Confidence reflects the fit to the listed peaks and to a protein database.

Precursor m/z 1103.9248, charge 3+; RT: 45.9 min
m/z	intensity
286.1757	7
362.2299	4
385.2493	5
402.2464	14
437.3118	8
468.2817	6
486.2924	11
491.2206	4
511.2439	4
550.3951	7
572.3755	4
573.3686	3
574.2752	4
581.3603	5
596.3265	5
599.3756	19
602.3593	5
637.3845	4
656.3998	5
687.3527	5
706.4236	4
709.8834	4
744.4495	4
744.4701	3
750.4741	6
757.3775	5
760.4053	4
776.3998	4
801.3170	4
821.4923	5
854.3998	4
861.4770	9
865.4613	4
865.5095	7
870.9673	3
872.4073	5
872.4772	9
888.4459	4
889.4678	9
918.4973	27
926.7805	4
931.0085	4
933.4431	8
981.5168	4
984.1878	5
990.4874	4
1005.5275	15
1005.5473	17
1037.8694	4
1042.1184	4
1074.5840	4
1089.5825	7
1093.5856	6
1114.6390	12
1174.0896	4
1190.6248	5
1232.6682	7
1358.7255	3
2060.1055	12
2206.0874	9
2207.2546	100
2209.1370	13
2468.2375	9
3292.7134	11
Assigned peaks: [(402.2464, "y4"), (602.3593, "y6 +SL"), (861.4770, "y9 +TGT"), (918.4973, "y10 +G"), (1005.5275, "y11 +S"), (1232.6682, "y13 +NL"), (286.1757, "b3 +IAT"), (385.2493, "b4 +V"), (486.2924, "b5 +T"), (599.3756, "b6 +L"), (656.3998, "b7 +G"), (1089.5825, "b12"), (1190.6248, "b13 +T"), (468.2817, "b5-18"), (581.3603, "b6-18"), (872.4772, "b9-18"), (2060.1055, "b22-18")]
Likeliest peptide: IATVTLGSFGAATIDSSALTTVNLSGTGTSLGIGR - fairly confident
Theoretical neutral mass: 3308.7464 Da
Precursor error: +1.9 ppm
Bonds covered: 13 of 34
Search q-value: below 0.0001
Protein match: S-layer protein (rsaA, P35828)
Measured neutral mass: 3308.753 Da
Residues the ladder does not order: I1-T3, S8-A12, I14-V22, N23-L24, T27-T29, S30-L31, G32-R35

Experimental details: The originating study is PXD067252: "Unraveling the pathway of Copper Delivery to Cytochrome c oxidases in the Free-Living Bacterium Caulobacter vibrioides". Derived from Caulobacter vibrioides NA1000. Sample details: strain: NA1000; material: whole cells. The digesting enzyme was trypsin. Which instrument? timsTOF Pro.